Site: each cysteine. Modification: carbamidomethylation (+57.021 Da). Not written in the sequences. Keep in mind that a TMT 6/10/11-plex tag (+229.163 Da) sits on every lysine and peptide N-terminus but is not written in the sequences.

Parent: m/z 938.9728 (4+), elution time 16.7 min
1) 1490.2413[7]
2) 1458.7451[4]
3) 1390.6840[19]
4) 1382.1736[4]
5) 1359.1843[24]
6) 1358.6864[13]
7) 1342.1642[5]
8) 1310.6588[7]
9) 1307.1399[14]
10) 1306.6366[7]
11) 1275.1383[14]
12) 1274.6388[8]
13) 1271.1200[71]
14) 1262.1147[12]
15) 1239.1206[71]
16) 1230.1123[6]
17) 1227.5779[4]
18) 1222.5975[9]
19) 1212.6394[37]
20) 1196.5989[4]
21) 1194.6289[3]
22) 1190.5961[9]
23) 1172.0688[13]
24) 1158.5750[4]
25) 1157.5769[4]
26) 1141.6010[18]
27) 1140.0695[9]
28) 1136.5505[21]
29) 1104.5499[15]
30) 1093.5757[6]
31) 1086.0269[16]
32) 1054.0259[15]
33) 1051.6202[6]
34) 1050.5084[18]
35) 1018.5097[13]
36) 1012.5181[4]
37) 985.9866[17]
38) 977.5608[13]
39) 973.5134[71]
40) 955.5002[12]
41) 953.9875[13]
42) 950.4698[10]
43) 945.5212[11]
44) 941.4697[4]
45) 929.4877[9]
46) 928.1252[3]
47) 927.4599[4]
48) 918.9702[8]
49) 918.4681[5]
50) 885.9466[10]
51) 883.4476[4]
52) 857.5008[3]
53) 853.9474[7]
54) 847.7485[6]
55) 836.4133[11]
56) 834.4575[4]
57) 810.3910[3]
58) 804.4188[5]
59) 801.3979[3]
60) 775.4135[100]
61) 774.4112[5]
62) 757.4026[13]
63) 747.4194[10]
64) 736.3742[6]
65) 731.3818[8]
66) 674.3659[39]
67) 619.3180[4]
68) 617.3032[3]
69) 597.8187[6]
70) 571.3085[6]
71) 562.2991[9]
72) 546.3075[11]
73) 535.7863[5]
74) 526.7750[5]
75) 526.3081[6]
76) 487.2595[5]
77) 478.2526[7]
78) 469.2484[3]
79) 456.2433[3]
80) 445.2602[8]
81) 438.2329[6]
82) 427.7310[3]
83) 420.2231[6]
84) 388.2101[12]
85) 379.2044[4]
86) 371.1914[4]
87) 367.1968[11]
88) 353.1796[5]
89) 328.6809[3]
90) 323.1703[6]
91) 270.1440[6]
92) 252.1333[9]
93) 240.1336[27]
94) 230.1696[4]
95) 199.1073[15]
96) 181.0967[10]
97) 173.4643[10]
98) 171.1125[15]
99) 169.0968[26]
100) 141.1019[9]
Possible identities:
- SQTQTPTPAAPTATAEAEVAETGRPASAVM(ox)QAPNR (secure)
PTMs: oxidation on M30; Chemical formula: C153[13C]4H259N46[15N]O57S; Calculated monoisotopic mass: 3751.8638 Da; Precursor mass error: -0.5 ppm; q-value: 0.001; Source protein: NADH-ubiquinone oxidoreductase-like protein (CTHT_0026400, G0S6J1); Location: 30-64; Species: Chaetomium thermophilum; Measured neutral mass: 3751.862 Da; Order not fixed by the main ion series: S1-Q2, P6-T7, A20-E21, T22-R24, P25-R35
Fragment assignments:
int(PA-CO): 141.1019
int(PA): 169.0968
int(VA): 171.1125
int(TP-H2O): 181.0967
int(TP): 199.1073
tag ion: 230.1696
int(PAA): 240.1336
int(TPA-H2O): 252.1333
int(TPA): 270.1440
int(PTPA): 367.1968
int(PTAT): 371.1914
int(PTPAA): 438.2329
b2: 445.2602
b3: 546.3075
b4: 674.3659
y14(2+): 736.3742
a5: 747.4194
b5-H2O: 757.4026
b5: 775.4135
y16-CH4SO(2+): 804.4188
y16(2+): 836.4133
y25(3+): 847.7485
y17-CH4SO(2+): 853.9474
y17(2+): 885.9466
y18-CH4SO(2+): 918.4681
y18-CH4SO(2+) isotope: 918.9702
y28(3+): 927.4599
y18-H2O(2+): 941.4697
a7: 945.5212
y18(2+): 950.4698
y19-CH4SO(2+): 953.9875
b7-H2O: 955.5002
b7: 973.5134
y19(2+): 985.9866
y20-CH4SO(2+): 1018.5097
y20(2+): 1050.5084
y21-CH4SO(2+): 1054.0259
y21(2+): 1086.0269
y11-CH4SO: 1093.5757
y22-CH4SO(2+): 1104.5499
y22(2+): 1136.5505
y23-CH4SO(2+): 1140.0695
b9: 1141.6010
y11: 1157.5769
y11 isotope: 1158.5750
y23(2+): 1172.0688
y24-CH4SO(2+): 1190.5961
b10-H2O: 1194.6289
b10: 1212.6394
y24(2+): 1222.5975
y25-CH4SO(2+): 1239.1206
y25-H2O(2+): 1262.1147
y25(2+): 1271.1200
y26-CH4SO(2+): 1274.6388
y26-CH4SO(2+) isotope: 1275.1383
y26(2+): 1306.6366
y26(2+) isotope: 1307.1399
y27(2+): 1342.1642
y28-CH4SO(2+): 1358.6864
y28-CH4SO(2+) isotope: 1359.1843
y28-NH3(2+): 1382.1736
y28(2+): 1390.6840

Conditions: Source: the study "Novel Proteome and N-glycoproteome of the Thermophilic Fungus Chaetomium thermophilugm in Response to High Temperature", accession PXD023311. Organism of origin: Thermochaetoides thermophila. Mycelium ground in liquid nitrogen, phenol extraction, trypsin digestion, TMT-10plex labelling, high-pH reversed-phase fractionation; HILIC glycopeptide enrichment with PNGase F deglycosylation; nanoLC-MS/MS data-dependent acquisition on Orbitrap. The sample: strain: CGMCC 3.17990; material: mycelium; medium: CCM medium; time: 3 days growth; temperature: 30, 50 and 55 °C mixed in one TMT set; fraction: 13. Digestion protease: trypsin. Mass spectrometer: Q Exactive Plus. Fragmentation method: HCD.